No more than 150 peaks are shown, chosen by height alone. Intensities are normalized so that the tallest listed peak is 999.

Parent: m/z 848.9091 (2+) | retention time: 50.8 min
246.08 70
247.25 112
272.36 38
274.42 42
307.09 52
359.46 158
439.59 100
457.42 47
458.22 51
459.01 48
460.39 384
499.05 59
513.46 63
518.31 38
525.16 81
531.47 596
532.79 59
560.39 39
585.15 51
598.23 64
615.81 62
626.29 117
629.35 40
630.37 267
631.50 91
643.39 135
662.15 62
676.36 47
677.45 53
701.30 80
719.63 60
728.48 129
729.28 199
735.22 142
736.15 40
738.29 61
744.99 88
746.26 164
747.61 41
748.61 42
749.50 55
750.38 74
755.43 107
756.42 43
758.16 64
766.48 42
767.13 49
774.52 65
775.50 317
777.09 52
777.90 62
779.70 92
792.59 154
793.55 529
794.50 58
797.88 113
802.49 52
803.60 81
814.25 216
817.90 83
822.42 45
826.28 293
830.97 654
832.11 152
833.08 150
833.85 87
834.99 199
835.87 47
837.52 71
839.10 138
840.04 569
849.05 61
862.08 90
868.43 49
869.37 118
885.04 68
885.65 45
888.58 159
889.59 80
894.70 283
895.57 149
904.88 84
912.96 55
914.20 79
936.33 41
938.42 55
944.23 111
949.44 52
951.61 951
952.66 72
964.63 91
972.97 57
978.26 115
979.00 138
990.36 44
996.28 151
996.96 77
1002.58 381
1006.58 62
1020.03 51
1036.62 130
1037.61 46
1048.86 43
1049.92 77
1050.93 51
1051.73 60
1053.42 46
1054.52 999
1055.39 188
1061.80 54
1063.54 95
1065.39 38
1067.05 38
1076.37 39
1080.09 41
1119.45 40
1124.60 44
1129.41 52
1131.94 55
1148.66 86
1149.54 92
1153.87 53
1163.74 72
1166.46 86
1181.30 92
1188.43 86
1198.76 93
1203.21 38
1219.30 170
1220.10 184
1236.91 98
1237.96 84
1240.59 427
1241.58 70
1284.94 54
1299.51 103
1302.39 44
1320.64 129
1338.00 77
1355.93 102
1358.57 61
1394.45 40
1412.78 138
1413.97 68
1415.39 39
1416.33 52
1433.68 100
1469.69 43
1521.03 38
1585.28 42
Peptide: LNGGDWCGTYVATIAR (confident)
Modified residues: none | Matched intensity: 46% | Bonds covered: 13 of 15 | Organism: Verticillium longisporum | Residues the ladder does not order: I14-R16
Ions assigned:
mz,ion
1054.52,y10
951.61,y9
531.47,y5
840.04,prec-H2O(2+)
793.55,y7
1240.59,y11
460.39,y4
775.50,y7-H2O or a8
894.70,y8
630.37,y6
729.28,b7-NH3
1055.39,y10 M+1
746.26,b7
359.46,y3
792.59,y15(2+)
895.57,y8 M+1
1412.78,y13
643.39,b6
1036.62,y10-H2O
728.48,b7-H2O
1320.64,b13-H2O
626.29,b6-NH3
1355.93,y12
1433.68,b14-H2O
1149.54,b11-NH3
631.50,y6 M+1
1166.46,b11
1148.66,b11-H2O
952.66,y9 M+1
1241.58,y11 M+1
1413.97,y13 M+1
513.46,y5-H2O
794.50,y7 M+1
457.42,b5
1469.69,y14

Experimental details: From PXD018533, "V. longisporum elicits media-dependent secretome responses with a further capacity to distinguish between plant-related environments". The sample comes from Verticillium longisporum. Experimental condition: strain: Vl43; material: culture supernatant (exoproteome); medium: simulated xylem medium; time: 4 days in test medium after 4 days pre-culture. Protein cleavage by trypsin. Acquired on LTQ Orbitrap Velos with CID. Fragment tolerance: 0.5 m/z.